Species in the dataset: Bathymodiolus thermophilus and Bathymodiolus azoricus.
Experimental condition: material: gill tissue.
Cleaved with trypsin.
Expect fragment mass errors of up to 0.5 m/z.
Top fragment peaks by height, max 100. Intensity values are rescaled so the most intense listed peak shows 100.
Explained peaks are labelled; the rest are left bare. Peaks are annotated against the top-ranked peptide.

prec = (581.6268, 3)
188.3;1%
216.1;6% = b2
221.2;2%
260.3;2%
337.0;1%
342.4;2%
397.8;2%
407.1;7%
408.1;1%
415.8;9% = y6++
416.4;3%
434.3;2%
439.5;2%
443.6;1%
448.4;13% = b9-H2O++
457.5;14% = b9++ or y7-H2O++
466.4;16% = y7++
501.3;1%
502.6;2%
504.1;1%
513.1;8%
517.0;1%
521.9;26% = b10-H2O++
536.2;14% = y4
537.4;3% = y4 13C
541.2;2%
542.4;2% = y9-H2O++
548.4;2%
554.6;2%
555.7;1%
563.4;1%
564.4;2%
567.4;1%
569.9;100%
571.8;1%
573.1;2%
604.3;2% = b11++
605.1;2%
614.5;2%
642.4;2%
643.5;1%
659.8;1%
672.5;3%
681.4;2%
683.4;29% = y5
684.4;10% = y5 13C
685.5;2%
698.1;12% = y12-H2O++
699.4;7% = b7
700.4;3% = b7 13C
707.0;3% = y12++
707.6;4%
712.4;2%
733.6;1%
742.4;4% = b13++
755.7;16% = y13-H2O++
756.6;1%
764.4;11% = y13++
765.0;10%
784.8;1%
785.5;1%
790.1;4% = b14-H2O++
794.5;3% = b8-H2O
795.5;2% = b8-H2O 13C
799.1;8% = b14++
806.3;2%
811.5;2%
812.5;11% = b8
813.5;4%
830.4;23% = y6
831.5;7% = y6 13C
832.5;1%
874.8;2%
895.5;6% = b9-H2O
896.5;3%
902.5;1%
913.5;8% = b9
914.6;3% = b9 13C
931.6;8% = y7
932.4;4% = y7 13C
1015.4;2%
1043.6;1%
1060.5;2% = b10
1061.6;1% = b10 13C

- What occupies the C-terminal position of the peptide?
  Lysine (K).

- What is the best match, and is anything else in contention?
  NTDPLTGLTFFEM(+15.99)IK
Confidence in the match: near certain

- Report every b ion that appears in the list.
  b2, b7, b8, b9, b10, b11, b13 and b14.